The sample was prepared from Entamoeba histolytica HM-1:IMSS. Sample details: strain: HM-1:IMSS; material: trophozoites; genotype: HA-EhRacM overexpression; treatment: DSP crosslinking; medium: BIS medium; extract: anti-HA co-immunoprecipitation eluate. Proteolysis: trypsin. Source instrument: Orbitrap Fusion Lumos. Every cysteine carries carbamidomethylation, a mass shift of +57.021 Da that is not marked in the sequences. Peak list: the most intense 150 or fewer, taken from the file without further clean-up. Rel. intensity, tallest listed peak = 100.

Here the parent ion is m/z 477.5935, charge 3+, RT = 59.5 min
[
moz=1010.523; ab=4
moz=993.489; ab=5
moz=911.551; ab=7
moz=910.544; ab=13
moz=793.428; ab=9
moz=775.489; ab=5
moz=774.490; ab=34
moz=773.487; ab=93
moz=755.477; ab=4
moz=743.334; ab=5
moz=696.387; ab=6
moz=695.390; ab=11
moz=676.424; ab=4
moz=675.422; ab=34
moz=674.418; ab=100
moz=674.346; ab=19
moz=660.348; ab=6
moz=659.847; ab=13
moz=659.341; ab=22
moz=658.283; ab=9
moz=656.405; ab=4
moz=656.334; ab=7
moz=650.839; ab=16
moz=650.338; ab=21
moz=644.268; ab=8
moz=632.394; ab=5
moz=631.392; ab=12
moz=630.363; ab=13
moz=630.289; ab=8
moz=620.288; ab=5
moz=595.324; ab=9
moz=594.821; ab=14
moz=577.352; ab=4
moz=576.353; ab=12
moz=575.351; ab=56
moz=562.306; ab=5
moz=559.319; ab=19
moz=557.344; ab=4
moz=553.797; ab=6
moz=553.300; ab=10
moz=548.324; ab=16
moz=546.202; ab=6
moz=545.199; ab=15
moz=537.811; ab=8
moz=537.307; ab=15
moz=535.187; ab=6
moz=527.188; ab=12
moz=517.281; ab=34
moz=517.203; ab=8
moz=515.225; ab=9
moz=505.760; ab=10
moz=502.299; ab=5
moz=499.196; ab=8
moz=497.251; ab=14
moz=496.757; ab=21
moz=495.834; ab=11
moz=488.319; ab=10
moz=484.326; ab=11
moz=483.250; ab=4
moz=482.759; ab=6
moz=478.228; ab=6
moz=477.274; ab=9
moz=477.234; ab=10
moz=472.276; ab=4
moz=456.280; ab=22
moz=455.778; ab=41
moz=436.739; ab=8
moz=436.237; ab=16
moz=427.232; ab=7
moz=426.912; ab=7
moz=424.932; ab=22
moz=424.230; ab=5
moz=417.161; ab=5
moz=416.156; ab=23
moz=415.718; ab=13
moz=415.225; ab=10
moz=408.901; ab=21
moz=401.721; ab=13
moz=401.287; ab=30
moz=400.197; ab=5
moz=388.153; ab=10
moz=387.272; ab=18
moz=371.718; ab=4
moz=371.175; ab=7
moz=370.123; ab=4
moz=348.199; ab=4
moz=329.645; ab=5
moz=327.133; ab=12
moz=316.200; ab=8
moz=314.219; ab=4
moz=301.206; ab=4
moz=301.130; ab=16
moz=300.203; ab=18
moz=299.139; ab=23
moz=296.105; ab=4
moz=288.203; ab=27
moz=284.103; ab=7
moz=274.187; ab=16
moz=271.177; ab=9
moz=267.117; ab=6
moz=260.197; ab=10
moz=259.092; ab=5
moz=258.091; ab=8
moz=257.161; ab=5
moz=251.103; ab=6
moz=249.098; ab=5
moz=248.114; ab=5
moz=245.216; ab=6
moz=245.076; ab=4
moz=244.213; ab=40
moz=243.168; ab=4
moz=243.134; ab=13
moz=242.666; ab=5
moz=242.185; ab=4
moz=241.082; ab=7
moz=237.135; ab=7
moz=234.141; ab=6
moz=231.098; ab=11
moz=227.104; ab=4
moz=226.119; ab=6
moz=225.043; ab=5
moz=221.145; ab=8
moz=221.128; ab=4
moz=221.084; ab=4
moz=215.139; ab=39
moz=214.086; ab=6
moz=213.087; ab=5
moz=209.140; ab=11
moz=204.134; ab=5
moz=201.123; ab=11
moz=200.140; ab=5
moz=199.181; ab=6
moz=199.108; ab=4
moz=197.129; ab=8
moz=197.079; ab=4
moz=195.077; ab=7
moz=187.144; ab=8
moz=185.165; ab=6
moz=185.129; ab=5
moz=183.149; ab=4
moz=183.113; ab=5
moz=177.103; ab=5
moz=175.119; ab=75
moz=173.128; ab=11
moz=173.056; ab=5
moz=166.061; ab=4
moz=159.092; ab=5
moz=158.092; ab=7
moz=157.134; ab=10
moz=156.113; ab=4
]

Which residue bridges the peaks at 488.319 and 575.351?
The residue mass of serine (S) is 87.032, which matches the gap of 87.032.

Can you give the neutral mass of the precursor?
Result 1429.759 Da; calc: (m/z − 1.00728) × 3.

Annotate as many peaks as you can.
y1 +R (175.119) | y2 +I (288.203) | y3 +I (401.287) | y4 +S (488.319) | y5 +S (575.351) | y6 +V (674.418) | y7 +V (773.487) | y8 +H (910.544) | y8(2+) (455.778) | y9(2+) +Y (537.307) | y10(2+) +D (594.821) | y11(2+) +E (659.341) | b2 +LE (243.134) | b5 +DYH (658.283) | b5(2+) (329.645) | y1-NH3 (158.092) | y2-NH3 (271.177) | y5-H2O (557.344) | y6-H2O (656.405) | y7-H2O (755.477) | y11-H2O(2+) (650.338) | a2 (215.139) | a5 (630.289) | internal SI-CO (173.128) | internal SI-H2O (183.113) | internal SI (201.123) | internal HV-CO (209.140) | internal HV (237.135) | internal ED (245.076) | internal YH (301.130) | internal YHV (400.197) | internal DYH (416.156) | internal DYHV (515.225) | internal EDYH (545.199) | internal DYH 13C (417.161) | y8(2+) 13C (456.280) | y9(2+) 13C (537.811) | internal EDYH 13C (546.202) | y5 13C (576.353) | y5 13C2 (577.352) | y10(2+) 13C (595.324) | y11-H2O(2+) 13C (650.839) | y11(2+) 13C (659.847) | y11(2+) 13C2 (660.348) | y6 13C (675.422) | y6 13C2 (676.424) | y7 13C (774.490) | y7 13C2 (775.489) | y8 13C (911.551)

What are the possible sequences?
LEDYHVVSSIIR
Assignment confidence: 0.99
Looks chimeric with: QHTNRPIYLLDGDIVR, charge 4, m/z 478.26; its peaks: y2 (274.187) | y3 (387.272) | y4 (502.299) | y5 (559.319) | y6 (674.346)